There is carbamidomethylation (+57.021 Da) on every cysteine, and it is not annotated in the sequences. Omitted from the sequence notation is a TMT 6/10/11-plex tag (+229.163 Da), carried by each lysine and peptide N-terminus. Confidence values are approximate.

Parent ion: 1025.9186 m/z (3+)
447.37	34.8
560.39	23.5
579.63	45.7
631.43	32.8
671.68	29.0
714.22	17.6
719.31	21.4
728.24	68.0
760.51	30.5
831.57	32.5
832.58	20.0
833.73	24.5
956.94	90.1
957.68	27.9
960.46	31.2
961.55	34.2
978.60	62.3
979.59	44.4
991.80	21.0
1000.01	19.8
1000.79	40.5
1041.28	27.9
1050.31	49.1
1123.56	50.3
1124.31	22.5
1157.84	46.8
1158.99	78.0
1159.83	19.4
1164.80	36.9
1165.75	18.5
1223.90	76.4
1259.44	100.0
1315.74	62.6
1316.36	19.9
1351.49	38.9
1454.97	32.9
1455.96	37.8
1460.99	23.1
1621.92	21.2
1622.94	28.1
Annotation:
447.37 y2
560.39 y3
631.43 y4
760.51 y5
831.57 y6
978.60 y7
1164.80 y9
1621.92 y13
960.46 y16 2+
1157.84 b6
579.63 b6 2+
671.68 b8 2+
1454.97 b9
728.24 b9 2+
833.73 b11 2+
956.94 b13 2+
1000.01 b14 2+
1123.56 b16 2+
1158.99 b17 2+
832.58 y6 13C
979.59 y7 13C
1165.75 y9 13C
Likeliest peptide: IFNKPVPSLPNMDSVFAEAIAK (very strong)
Modifications: only the fixed ones; Elemental formula: C134[13C]12H234N29[15N]3O37S; Monoisotopic mass: 3074.7447 Da; Precursor error: -3.5 ppm; Share of listed intensity explained: 57%; Cleavages seen: 12 of 21; Taxon: Rattus norvegicus; Order not shown by the fragments: I1-V6, P7-S8, P10-N11, M12-D13, A21-K22

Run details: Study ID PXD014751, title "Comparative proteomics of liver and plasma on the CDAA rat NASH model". Sample origin: Rattus norvegicus. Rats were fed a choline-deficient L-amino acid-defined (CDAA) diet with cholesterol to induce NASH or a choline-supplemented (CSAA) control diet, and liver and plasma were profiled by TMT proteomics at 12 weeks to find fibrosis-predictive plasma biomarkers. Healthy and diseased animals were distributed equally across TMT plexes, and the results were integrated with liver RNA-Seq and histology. The digest was prepared with trypsin. Acquisition: CID on Orbitrap Fusion Lumos. Expect fragment mass errors of up to 0.5 m/z.